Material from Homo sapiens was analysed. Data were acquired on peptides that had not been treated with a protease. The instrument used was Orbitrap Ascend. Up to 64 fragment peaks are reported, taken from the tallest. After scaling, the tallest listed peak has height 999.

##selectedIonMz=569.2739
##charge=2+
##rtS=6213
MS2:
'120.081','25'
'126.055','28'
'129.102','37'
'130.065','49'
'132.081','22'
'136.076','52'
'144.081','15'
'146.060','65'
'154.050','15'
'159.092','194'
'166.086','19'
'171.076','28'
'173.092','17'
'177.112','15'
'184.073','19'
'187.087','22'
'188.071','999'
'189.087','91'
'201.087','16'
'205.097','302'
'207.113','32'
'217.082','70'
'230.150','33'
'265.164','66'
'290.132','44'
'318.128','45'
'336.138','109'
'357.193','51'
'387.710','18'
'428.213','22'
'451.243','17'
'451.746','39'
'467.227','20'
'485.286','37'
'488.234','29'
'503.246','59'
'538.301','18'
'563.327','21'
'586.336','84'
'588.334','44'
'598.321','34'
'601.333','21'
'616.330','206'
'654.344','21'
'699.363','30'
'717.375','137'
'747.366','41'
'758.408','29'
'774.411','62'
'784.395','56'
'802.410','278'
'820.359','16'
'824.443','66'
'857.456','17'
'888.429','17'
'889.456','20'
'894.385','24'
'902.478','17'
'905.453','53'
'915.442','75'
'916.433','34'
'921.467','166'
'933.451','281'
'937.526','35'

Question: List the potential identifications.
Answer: SETKGIWMW
Posterior probability: 99%
Could also be: none

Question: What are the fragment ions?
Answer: y1 at 205.097; b8 at 933.451; b7 at 802.410; b6 at 616.330; imm(W) at 159.092; y7 at 921.467; y2 at 336.138; a2 at 189.087; b8-H2O at 915.442; b2 at 217.082; a7 at 774.411; b5 at 503.246; b7-H2O at 784.395; a8 at 905.453; internal GIW at 357.193; b3 at 318.128; a6 at 588.334; a3 at 290.132; internal KGIW at 485.286; b6-H2O at 598.321; internal TK at 230.150; internal GIWM at 488.234; y1-H2O at 187.087; b4-H2O at 428.213; b8++ at 467.227